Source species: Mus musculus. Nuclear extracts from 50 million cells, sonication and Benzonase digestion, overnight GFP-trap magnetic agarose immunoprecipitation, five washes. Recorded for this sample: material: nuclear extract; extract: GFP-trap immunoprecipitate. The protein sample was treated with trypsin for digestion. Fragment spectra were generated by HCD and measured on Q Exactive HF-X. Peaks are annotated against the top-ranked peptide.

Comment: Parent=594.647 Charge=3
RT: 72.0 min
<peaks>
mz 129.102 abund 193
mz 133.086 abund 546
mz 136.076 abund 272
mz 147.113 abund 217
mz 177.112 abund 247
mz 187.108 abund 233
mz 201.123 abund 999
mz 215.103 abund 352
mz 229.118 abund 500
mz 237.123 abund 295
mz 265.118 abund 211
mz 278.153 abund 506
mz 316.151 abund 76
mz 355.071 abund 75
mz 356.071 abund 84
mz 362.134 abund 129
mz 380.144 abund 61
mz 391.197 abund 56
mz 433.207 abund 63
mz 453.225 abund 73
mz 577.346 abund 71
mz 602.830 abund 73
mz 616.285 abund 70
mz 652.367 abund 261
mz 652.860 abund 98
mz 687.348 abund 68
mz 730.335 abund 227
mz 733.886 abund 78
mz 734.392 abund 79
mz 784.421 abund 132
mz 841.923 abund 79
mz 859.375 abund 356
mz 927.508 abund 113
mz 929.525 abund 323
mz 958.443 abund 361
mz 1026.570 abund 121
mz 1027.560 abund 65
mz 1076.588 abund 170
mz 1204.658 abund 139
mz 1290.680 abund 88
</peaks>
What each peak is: 147.11 is y1 +K, 278.15 is y2 +M, 929.53 is y8, 1076.59 is y9 +F, 1204.66 is y10 +Q, 602.83 is y10^2+, 652.37 is y11^2+ +V, 733.89 is y12^2+ +Y, 784.42 is y13^2+ +T, 841.92 is y14^2+ +D, 215.10 is b2 +VD, 316.15 is b3 +T, 129.10 is y1-18, 187.11 is a2, 362.13 is internal DTY-18, 380.14 is internal DTY, 391.20 is internal YVQ, 136.08 is immonium Y, 734.39 is y12^2+ iso1
Match: VDTYVQFPLRGLDMK
Assignment confidence: very high
Other candidates: none found
Theoretical neutral mass: 1780.9182 Da; Matched intensity: 42%; Bonds covered: 9 of 14; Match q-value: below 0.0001; Taxon: Mus musculus; Neutral mass: 1780.919 Da; Order not shown by the fragments: P8-D13